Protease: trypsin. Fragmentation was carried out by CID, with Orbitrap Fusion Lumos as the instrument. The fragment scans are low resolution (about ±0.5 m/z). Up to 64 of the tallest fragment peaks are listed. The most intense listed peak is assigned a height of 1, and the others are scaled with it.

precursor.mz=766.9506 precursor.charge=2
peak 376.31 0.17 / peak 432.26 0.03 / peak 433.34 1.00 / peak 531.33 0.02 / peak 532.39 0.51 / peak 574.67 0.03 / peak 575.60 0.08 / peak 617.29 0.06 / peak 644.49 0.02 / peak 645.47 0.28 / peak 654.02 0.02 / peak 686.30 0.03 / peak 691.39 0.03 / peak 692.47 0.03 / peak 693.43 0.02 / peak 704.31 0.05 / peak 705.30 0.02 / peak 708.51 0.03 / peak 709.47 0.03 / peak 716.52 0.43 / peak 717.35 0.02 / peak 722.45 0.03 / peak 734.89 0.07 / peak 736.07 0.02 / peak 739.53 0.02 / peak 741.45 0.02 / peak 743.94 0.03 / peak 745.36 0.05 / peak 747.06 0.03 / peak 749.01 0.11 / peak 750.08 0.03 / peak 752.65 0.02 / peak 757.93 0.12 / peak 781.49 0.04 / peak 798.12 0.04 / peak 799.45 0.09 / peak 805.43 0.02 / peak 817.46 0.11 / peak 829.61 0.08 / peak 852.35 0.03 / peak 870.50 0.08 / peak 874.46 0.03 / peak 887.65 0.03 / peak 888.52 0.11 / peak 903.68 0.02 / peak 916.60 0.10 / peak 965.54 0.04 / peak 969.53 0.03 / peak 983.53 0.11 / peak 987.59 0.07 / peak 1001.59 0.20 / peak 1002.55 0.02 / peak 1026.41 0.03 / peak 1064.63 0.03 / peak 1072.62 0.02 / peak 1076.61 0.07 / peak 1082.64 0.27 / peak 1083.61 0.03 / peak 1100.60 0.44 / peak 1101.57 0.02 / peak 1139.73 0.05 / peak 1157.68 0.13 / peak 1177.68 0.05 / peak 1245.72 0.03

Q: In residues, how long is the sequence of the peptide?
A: Its length is 12 residues.

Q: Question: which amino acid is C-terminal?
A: K = lysine.

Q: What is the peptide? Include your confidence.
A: LLETC[Carbamidomethyl]SIALVGK[TMT6plex] (99%)

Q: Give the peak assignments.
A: 433.34 -> y2; 532.39 -> y3; 1100.60 -> b10; 716.52 -> y5; 645.47 -> y4; 1082.64 -> b10-18; 1001.59 -> b9; 376.31 -> y1; 1157.68 -> b11; 757.93 -> p-18(2+); 888.52 -> b8; 983.53 -> b9-18; 817.46 -> b7; 916.60 -> y7; 799.45 -> b7-18; 870.50 -> b8-18; 829.61 -> y6; 1076.61 -> y8; 617.29 -> b5; 704.31 -> b6; 1177.68 -> y9; 1139.73 -> b11-18; 1083.61 -> b10-18 isotope; 686.30 -> b6-18; 1072.62 -> a10; 717.35 -> y5 isotope; 1002.55 -> b9 isotope; 705.30 -> b6 isotope; 1101.57 -> b10 isotope

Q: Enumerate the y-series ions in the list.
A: y1, y2, y3, y4, y5, y6, y7, y8 and y9.

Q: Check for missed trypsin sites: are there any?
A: No, none.

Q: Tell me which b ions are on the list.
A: b5, b6, b7, b8, b9, b10 and b11.

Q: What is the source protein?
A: CTP synthase 1 (CTPS1, P17812), residues 295 to 306.